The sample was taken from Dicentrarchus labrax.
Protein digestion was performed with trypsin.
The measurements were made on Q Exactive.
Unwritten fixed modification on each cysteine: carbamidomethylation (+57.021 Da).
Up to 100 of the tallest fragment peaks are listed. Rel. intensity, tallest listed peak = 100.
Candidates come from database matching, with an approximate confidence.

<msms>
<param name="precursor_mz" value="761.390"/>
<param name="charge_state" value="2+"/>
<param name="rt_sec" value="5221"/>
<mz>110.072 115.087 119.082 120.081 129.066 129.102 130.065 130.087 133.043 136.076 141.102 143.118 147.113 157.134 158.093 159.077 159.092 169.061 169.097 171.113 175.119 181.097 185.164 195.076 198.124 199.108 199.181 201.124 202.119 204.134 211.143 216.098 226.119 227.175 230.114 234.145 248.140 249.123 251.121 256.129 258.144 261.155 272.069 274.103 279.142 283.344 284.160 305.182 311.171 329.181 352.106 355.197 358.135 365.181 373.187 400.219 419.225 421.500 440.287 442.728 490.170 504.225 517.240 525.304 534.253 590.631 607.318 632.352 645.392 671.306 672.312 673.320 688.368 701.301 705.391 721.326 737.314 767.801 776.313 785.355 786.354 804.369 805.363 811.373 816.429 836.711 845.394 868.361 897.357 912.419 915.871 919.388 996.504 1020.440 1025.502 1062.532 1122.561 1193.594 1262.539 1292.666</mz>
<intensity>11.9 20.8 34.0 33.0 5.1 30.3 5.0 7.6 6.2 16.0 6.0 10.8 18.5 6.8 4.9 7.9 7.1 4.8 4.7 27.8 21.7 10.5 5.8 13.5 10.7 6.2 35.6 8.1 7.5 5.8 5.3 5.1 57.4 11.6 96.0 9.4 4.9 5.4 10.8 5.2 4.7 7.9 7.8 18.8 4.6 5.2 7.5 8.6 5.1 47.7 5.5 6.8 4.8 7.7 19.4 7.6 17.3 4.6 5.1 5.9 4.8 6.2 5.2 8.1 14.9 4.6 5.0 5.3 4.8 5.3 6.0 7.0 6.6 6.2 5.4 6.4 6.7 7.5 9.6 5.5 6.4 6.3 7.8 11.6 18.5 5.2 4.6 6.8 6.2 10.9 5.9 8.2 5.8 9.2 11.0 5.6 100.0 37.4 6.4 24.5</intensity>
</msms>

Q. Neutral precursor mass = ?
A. 1520.765 Da, i.e. (m/z − 1.00728) × 2.

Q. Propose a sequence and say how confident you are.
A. TQVAPLTQEFMTR
Confidence: 99%

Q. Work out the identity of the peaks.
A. 120.081 (immonium F) | 158.093 (y1-NH3) | 175.119 (y1) | 202.119 (a2) | 230.114 (b2) | 311.171 (b3-H2O) | 329.181 (b3) | 400.219 (b4) | 811.373 (y6) | 912.419 (y7) | 1025.502 (y8) | 1122.561 (y9) | 1193.594 (y10) | 1292.666 (y11)